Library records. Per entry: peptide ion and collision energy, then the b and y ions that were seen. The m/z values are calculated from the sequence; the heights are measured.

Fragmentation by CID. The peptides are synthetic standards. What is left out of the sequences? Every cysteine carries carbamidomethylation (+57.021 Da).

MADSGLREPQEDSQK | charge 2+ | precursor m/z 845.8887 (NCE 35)
275.171 = 2 = y2
318.112 = 2 = b3
362.203 = 28 = y3
366.179 = 1 = b7 2+
405.144 = 1 = b4
416.196 = 1 = y7 2+
430.700 = 2 = b8 2+
462.165 = 1 = b5
477.230 = 21 = y4
479.227 = 3 = b9 2+
480.717 = 1 = y8 2+
543.256 = 6 = b10 2+
558.768 = 1 = y9 2+
575.249 = 4 = b6
606.273 = 11 = y5
607.777 = 4 = b11 2+
615.310 = 3 = y10 2+
643.820 = 3 = y11 2+
665.291 = 4 = b12 2+
687.336 = 100 = y12 2+
708.807 = 5 = b13 2+
731.350 = 32 = b7
734.332 = 2 = y6
744.850 = 15 = y13 2+
772.836 = 2 = b14 2+
780.368 = 5 = y14 2+
831.384 = 46 = y7
860.393 = 45 = b8
957.446 = 3 = b9
960.427 = 7 = y8
1085.504 = 21 = b10
1116.528 = 9 = y9
1214.547 = 29 = b11
1229.612 = 1 = y10
1286.634 = 3 = y11
1329.574 = 72 = b12
1416.606 = 15 = b13
1488.693 = 2 = y13
1544.665 = 19 = b14
1559.730 = 1 = y14

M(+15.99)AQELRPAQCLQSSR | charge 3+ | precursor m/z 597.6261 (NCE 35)
175.095 = 1 = y3 2+
175.119 = 1 = y1
219.080 = 6 = b2
239.124 = 1 = y4 2+
262.151 = 1 = y2
295.666 = 1 = y5 2+
347.138 = 7 = b3
349.183 = 4 = y3
373.187 = 4 = b6 2+
375.682 = 1 = y6 2+
421.713 = 1 = b7 2+
439.711 = 2 = y7 2+
457.232 = 2 = b8 2+
475.230 = 1 = y8 2+
476.181 = 7 = b4
477.242 = 12 = y4
521.261 = 6 = b9 2+
523.756 = 14 = y9 2+
589.265 = 26 = b5
590.326 = 10 = y5
601.807 = 4 = y10 2+
657.818 = 3 = b11 2+
658.349 = 42 = y11 2+
721.848 = 3 = b12 2+
722.870 = 71 = y12 2+
745.366 = 6 = b6
750.356 = 9 = y6
765.364 = 2 = b13 2+
786.899 = 100 = y13 2+
808.880 = 1 = b14 2+
822.418 = 13 = y14 2+
842.419 = 1 = b7
878.415 = 2 = y7
913.456 = 1 = b8
949.452 = 1 = y8
1041.515 = 1 = b9
1046.505 = 5 = y9
1201.545 = 1 = b10
1202.606 = 1 = y10
1314.629 = 1 = b11
1315.690 = 1 = y11

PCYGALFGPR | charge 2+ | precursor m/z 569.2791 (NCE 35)
175.119 = 1 = y1
258.091 = 30 = b2
272.172 = 2 = y2
295.176 = 1 = y5 2+
329.193 = 13 = y3
359.206 = 1 = y7 2+
421.154 = 11 = b3
476.262 = 17 = y4
478.175 = 3 = b4
520.753 = 14 = y9 2+
549.213 = 7 = b5
589.346 = 13 = y5
660.383 = 8 = y6
662.297 = 7 = b6
717.404 = 44 = y7
809.365 = 7 = b7
866.387 = 2 = b8
880.468 = 100 = y8
963.439 = 1 = b9
1040.498 = 17 = y9